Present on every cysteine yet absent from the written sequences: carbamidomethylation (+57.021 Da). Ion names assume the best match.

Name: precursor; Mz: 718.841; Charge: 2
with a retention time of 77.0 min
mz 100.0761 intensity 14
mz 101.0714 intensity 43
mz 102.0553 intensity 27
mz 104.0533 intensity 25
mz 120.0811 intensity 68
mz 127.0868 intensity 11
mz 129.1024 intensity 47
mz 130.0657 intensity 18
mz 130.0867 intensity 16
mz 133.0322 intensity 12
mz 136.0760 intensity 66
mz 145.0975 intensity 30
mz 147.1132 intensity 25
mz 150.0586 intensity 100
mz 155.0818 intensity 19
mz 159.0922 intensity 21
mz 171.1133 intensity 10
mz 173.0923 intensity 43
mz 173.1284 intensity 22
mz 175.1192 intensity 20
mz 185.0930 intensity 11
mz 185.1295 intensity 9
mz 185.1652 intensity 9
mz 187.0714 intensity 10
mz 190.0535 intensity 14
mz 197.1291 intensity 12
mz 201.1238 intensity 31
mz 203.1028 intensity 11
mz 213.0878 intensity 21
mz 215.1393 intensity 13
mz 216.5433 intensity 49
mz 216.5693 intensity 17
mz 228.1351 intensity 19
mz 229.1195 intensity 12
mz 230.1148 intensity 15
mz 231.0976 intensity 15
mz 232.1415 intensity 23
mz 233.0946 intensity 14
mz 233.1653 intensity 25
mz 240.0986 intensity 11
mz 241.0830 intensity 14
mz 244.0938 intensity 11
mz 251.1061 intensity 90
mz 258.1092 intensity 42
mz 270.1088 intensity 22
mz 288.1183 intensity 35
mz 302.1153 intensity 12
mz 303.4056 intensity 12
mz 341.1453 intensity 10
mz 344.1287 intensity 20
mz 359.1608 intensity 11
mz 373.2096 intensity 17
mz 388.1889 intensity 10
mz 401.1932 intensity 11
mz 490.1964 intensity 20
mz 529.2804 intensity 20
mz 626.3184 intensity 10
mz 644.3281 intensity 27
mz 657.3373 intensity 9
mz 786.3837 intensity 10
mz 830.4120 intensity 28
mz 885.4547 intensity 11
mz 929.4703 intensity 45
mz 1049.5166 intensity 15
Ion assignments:
immonium Q: 101.07
immonium E: 102.06
immonium M: 104.05
a2: 145.10
y1: 150.06
b2-H2O: 155.08
immonium W: 159.09
b2: 173.09
y2-H2O: 233.09
y2: 251.11
b3-H2O: 270.11
b3: 288.12
y4-H2O: 490.20
internal KDWV: 529.28
b6-H2O: 626.32
b6: 644.33
b7: 830.41
b8: 929.47
Assignment: ATDLKDWVQETM
Confidence in the match: 99%
Modifications: none
Chemical formula: C62H97N15O22S
Backbone bonds with an ion: 7 of 11
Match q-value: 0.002
Source protein: Haptoglobin (Hp, Q61646)
Position in protein: 333-344
Order taken from the database: A1-T2, L4-D6, Q9-E10

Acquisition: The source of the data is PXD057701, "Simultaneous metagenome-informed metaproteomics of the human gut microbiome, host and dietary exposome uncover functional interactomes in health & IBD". The study's record names Homo sapiens and Mus musculus. Stool lysed in 5% SDS, S-trap tryptic digestion, Oasis HLB cleanup; nanoUPLC HSS T3 C18, 155 min gradient; Q Exactive HF-X data-dependent Top10 label-free acquisition. Proteolytic enzyme: trypsin. Tandem mass spectra were obtained by HCD.